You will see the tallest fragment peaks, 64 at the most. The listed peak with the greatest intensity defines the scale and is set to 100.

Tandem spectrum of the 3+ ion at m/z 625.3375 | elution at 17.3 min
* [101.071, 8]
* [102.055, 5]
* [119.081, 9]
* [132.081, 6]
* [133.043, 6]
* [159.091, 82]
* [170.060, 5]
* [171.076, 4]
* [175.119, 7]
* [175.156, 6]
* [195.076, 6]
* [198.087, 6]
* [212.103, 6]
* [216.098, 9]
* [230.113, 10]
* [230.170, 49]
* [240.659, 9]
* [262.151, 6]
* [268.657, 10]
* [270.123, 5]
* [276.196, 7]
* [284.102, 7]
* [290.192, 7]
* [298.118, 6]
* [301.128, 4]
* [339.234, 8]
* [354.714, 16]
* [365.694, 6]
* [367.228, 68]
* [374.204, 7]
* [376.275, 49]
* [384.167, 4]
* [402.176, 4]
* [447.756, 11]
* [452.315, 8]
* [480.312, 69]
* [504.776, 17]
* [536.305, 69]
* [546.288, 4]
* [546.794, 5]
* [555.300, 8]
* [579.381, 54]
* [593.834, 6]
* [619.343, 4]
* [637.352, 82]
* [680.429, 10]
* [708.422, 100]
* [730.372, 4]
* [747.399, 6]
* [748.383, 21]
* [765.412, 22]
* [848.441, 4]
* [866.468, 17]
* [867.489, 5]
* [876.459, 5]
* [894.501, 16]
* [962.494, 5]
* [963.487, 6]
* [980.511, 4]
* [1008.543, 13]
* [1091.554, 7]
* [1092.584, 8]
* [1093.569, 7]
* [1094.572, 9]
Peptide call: (tmt)-HIVEWNTQTC(cam)K(tmt) (confidence 99%)
Precursor error: -0.8 ppm; Matched intensity: 84%; Backbone bonds with an ion: 10 of 10; Order not shown by the fragments: none
Marked peaks: imm(Q) at 101.071, imm(E) at 102.055, imm(C(cam)) at 133.043, imm(W) at 159.091, int. NT-H2O at 198.087, int. TQ-H2O at 212.103, int. NT at 216.098, int. TQ at 230.113, cleaved tag at 230.170, b2^2 at 240.659, y2^2 at 268.657, b3^2 at 290.192, int. WN at 301.128, a1 at 339.234, b4^2 at 354.714, b1 at 367.228, y4-H2O^2 at 374.204, y1 at 376.275, int. WNT-H2O at 384.167, int. WNT at 402.176, b5^2 at 447.756, a2 at 452.315, b2 at 480.312, b6^2 at 504.776, y2 at 536.305, b7^2 at 555.300, b3 at 579.381, y3-H2O at 619.343, y3 at 637.352, a4 at 680.429, b4 at 708.422, y4-H2O at 747.399, y4-NH3 at 748.383, y4 at 765.412, y5-H2O at 848.441, b5 at 894.501, y6-H2O at 962.494, b6 at 1008.543

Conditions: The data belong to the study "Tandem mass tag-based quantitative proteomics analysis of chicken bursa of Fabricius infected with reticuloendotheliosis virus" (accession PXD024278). The analysed material came from Gallus gallus. Sample details: strain: specific-pathogen-free chicken; material: bursa of Fabricius; fraction: 5. Enzyme used for proteolysis: trypsin. Which instrument and fragmentation? Q Exactive Plus and HCD.